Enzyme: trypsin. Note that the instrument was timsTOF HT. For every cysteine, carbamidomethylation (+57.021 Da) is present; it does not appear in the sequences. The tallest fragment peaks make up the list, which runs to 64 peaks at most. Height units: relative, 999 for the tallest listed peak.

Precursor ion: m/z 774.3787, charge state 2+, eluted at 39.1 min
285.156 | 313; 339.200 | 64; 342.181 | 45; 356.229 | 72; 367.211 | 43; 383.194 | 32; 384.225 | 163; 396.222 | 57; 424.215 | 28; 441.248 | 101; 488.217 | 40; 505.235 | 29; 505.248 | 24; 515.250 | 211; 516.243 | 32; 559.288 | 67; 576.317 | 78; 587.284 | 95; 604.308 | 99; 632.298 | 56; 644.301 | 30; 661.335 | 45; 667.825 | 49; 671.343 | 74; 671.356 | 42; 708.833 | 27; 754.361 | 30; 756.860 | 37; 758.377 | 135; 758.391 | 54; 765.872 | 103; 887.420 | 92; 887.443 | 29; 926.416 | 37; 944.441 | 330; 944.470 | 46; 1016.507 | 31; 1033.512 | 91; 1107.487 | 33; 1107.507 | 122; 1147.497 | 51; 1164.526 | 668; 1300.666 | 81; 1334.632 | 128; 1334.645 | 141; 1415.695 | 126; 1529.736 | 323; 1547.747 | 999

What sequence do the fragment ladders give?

The 2+ precursor ion, m/z 774.3787, has neutral mass 1546.743 Da.

Here is the y series, read from the C-terminus and starting from water plus a proton (19.018):
y(n) 515.250: +496.232 = a stretch that the mass alone does not identify
y(n) 671.343: +156.093 = R
y(n) 758.377: +87.034 = S
y(n) 887.420: +129.043 = E
y(n) 944.441: +57.021 = G
y(n) 1107.507: +163.066 = Y
y(n) 1164.526: +57.019 = G
y(n) 1334.632: +170.106 = possibly A + V, or G + L/I
Last y ion to MH+: 213.12 = possibly G + R, or N + V

b ladder, read from the N-terminal end, beginning with a proton (1.007):
b(n) 285.156: +284.149 = possibly Q + R
b(n) 384.225: +99.069 = V
b(n) 441.248: +57.023 = G
b(n) 604.308: +163.060 = Y
b(n) 661.335: +57.027 = G
b(n) 1033.512: +372.177 = maybe W + W
b(n) 1300.666: +267.154 = a stretch that the mass alone does not identify
b(n) 1415.695: +115.029 = D
MH+ less water exceeds the last b ion by 114.04, corresponding to N

Given the precursor mass, the b ion at 285.156 and the y ion at 1334.632 break bonds that are 71.03 apart: A

So far the sequence reads [213.12 Da]AVGYGESR[267.154 Da]DN, with masses in place of the unread parts.

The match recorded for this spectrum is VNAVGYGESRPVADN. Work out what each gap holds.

The gap of 213.12 is VN, calculated 213.111.
The gap of 267.154 is PVA, calculated 267.158.
Calculated mass 1546.738 Da; observed 1546.743 Da.

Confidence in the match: very high, 99%
Peak assignments: y5 at 515.250 | y6 at 671.343 | y7 at 758.377 | y8 at 887.420 | y9 at 944.441 | y10 at 1107.507 | y11 at 1164.526 | y12++ at 632.298 | y13 at 1334.632 | y13++ at 667.825 | b3 at 285.156 | b4 at 384.225 | b5 at 441.248 | b6 at 604.308 | b7 at 661.335 | b10 at 1033.512 | b13 at 1300.666 | b14 at 1415.695 | y11-NH3 at 1147.497 | b5-NH3 at 424.215 | b6-NH3 at 587.284 | b7-NH3 at 644.301 | a4 at 356.229 | a6 at 576.317 | parent-NH3++ at 765.872 | parent at 1547.747 | int. PVAD at 383.194